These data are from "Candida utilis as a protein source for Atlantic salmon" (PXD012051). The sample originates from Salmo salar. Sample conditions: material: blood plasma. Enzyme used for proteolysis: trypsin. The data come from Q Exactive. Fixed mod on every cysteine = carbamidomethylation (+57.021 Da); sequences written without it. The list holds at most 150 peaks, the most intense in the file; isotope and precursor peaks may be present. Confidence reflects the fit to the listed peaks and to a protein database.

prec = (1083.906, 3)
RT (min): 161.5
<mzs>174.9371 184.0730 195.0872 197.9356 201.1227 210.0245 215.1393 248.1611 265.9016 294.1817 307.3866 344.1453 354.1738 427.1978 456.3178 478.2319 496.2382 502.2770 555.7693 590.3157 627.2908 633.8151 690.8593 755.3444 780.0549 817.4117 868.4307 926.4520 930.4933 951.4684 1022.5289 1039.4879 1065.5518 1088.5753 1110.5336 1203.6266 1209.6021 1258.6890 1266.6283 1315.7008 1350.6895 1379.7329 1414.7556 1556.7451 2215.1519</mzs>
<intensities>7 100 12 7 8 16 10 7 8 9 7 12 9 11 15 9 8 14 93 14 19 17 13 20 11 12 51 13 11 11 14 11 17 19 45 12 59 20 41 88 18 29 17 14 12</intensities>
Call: HGSTIMGAIGNAVGLIDDLVGGLSALSDLHAFK
Probability correct: 99%
Other possibilities: -
Modified residues: none
Theoretical neutral mass: 3248.6863 Da
Matched intensity: 64%
Bonds covered: 17 of 32
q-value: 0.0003
Protein: Alpha-globin (Q91469)
Protein positions: 60-92
Taxon: Salmo salar
Matched peaks: y2 at 294.1817 | y4 at 502.2770 | y7 at 817.4117 | y8 at 930.4933 | y10 at 1088.5753 | y12 at 1258.6890 | y13 at 1315.7008 | y14 at 1414.7556 | b2 at 195.0872 | b6 at 627.2908 | b8 at 755.3444 | b9 at 868.4307 | b11 at 1039.4879 | b12 at 1110.5336 | b12++ at 555.7693 | b13 at 1209.6021 | b14 at 1266.6283 | b14++ at 633.8151 | b15 at 1379.7329 | b5-H2O at 478.2319 | int LS at 201.1227 | int TI at 215.1393 | int IDD at 344.1453